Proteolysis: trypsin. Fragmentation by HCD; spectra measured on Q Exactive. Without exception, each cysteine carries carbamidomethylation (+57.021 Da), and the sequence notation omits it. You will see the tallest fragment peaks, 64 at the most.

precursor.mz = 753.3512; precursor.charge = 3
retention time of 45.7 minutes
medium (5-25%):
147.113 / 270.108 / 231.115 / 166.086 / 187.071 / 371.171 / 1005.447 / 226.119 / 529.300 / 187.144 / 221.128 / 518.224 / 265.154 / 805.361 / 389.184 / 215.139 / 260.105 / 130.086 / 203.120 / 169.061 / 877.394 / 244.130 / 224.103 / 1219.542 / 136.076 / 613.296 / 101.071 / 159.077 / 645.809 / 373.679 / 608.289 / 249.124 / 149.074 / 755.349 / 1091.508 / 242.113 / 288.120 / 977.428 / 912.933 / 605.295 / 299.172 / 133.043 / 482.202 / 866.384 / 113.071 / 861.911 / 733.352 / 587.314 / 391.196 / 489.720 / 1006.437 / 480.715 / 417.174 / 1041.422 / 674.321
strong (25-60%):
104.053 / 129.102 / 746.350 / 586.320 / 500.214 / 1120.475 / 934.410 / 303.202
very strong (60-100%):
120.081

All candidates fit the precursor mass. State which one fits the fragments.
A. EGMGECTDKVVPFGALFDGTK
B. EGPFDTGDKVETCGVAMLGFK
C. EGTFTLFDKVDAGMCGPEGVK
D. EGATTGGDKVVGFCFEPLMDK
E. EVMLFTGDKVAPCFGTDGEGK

The answer is C.

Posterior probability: 99%
Fragment matches: immonium M = 104.053, immonium F = 120.081, y1-H2O = 129.102, y1-NH3 = 130.086, immonium C(cam) = 133.043, y1 = 147.113, a2 = 159.077, b2-H2O = 169.061, b2 = 187.071, internal-TL-CO = 187.144, internal-TL = 215.139, internal-TF-CO = 221.128, internal-TF-H2O = 231.115, internal-DK = 244.130, internal-TF = 249.124, internal-AGM = 260.105, y5^2 = 265.154, b3-H2O = 270.108, b3 = 288.120, y3 = 303.202, y7^2 = 373.679, internal-FDK = 391.196, b4-H2O = 417.174, b5-H2O = 518.224, y5 = 529.300, y6 = 586.320, y13^2 = 674.321, y7 = 746.350, y15^2 = 805.361, y16^2 = 861.911, y8 = 877.394, y9 = 934.410, y10 = 1005.447, y11 = 1120.475, y12 = 1219.542